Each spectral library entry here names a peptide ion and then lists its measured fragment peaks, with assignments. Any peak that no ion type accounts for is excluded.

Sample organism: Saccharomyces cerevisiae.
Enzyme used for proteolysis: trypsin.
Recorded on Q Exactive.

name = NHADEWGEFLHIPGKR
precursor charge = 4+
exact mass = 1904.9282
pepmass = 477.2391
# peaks
mz 159.091 h 95 label W immonium
mz 175.118 h 29 label y1
mz 183.149 h 23 label int(IP-CO)
mz 187.071 h 11 label int(AD)
mz 211.144 h 12 label int(IP)
mz 223.154 h 12 label int(LH-CO)
mz 235.082 h 15 label b2-NH3
mz 251.150 h 21 label int(LH)
mz 252.109 h 31 label b2
mz 323.144 h 11 label b3
mz 334.140 h 11 label int(GEF)
mz 354.218 h 17 label y6++
mz 398.218 h 11 label int(FLH)
mz 438.172 h 21 label b4
mz 440.259 h 9 label y4-NH3
mz 457.287 h 100 label y4
mz 484.295 h 14 label y8++
mz 567.214 h 39 label b5
mz 570.372 h 35 label y5
mz 577.327 h 20 label y10++
mz 707.432 h 41 label y6
mz 820.509 h 11 label y7
Estimated confidence: firm

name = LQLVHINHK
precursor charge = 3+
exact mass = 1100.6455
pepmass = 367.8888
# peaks
mz 84.045 h 7 label Q-NH3 immonium
mz 84.081 h 35 label K-NH3 immonium
mz 86.097 h 100 label L/I immonium
mz 87.056 h 4 label N immonium
mz 101.071 h 3 label Q immonium
mz 110.071 h 35 label H immonium
mz 129.102 h 39 label y1-H2O
mz 130.086 h 17 label y1-NH3
mz 147.112 h 20 label y1
mz 214.154 h 4 label a2
mz 242.148 h 5 label b2
mz 324.681 h 6 label y5++
mz 398.213 h 4 label y3
mz 486.272 h 4 label y8-NH3++
mz 511.298 h 4 label y4
mz 648.354 h 5 label y5
Estimated confidence: firm

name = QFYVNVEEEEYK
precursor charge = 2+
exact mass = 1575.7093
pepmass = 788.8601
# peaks
mz 120.080 h 10 label F immonium
mz 129.102 h 15 label y1-H2O
mz 130.085 h 14 label y1-NH3
mz 136.075 h 100 label Y immonium
mz 147.112 h 17 label y1
mz 214.117 h 30 label int(VN)
mz 248.139 h 41 label a2
mz 258.123 h 15 label b2-H2O
mz 276.133 h 9 label b2
mz 310.174 h 10 label y2
mz 422.167 h 12 label b3-NH3
mz 568.263 h 13 label y4
mz 734.346 h 18 label b6-NH3
mz 826.349 h 15 label y6
mz 925.405 h 10 label y7
mz 1039.450 h 39 label y8
mz 1138.521 h 15 label b9
mz 1301.589 h 14 label y10
mz 1302.589 h 15 label y10 isotope
Estimated confidence: firm

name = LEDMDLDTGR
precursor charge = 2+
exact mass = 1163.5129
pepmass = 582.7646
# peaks
mz 84.045 h 10 label E-H2O immonium
mz 86.097 h 100 label L/I immonium
mz 102.055 h 23 label E immonium
mz 112.087 h 7 label R-NH3 immonium
mz 175.119 h 11 label y1
mz 215.139 h 58 label a2
mz 243.132 h 19 label b2
mz 333.186 h 38 label y3
mz 358.160 h 12 label b3
mz 561.295 h 10 label y5
mz 676.319 h 13 label y6
mz 807.362 h 14 label y7
mz 922.392 h 59 label y8
mz 1051.430 h 10 label y9
Estimated confidence: firm